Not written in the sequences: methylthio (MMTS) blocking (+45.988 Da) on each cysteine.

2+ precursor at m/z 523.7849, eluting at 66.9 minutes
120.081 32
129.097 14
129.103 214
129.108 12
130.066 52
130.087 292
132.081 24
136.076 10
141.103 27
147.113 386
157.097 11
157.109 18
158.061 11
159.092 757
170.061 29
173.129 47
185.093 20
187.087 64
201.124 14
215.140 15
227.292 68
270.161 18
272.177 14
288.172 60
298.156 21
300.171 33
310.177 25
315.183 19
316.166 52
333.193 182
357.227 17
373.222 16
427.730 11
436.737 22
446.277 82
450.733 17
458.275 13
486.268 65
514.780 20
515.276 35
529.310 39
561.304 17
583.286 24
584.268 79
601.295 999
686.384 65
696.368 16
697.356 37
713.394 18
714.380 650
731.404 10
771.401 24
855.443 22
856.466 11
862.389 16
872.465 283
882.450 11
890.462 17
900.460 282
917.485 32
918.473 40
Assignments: 147.113 = y1 +K, 333.193 = y2 +W, 446.277 = y3 +L, 561.304 = y4 +D, 890.462 = y7 +SLE, 357.227 = b3 +RSL, 486.268 = b4 +E, 601.295 = b5 +D, 714.380 = b6 +L, 900.460 = b7 +W, 450.733 = b7++, 129.103 = y1-H2O, 130.087 = y1-NH3, 315.183 = y2-H2O, 316.166 = y2-NH3, 583.286 = b5-H2O, 584.268 = b5-NH3, 696.368 = b6-H2O, 697.356 = b6-NH3, 882.450 = b7-H2O, 458.275 = a4, 686.384 = a6, 872.465 = a7, 514.780 = precursor-H2O++, 515.276 = precursor-NH3++, 173.129 = int SL-CO, 201.124 = int SL, 272.177 = int LW-CO, 300.171 = int LW, 159.092 = W immonium
First choice: RSLEDLWK
Conf.: almost certain
Close rivals: -
Mods: none; Theoretical neutral mass: 1045.5556 Da; Precursor mass error: -0.4 ppm; Cleavages seen: 6 of 7; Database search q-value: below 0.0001; Precursor neutral mass: 1045.555 Da; Order not fixed by the main ion series: S2-L3

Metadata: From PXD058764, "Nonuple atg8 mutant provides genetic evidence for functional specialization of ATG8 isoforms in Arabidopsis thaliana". Taxonomy: Arabidopsis thaliana. Sample conditions: strain: Col-0; material: seedlings, 7-day-old; extract: streptavidin pull-down of biotinylated proteins, on-bead trypsin digest. Digestion enzyme: trypsin. Instrument: Orbitrap Exploris 480; fragmentation: HCD.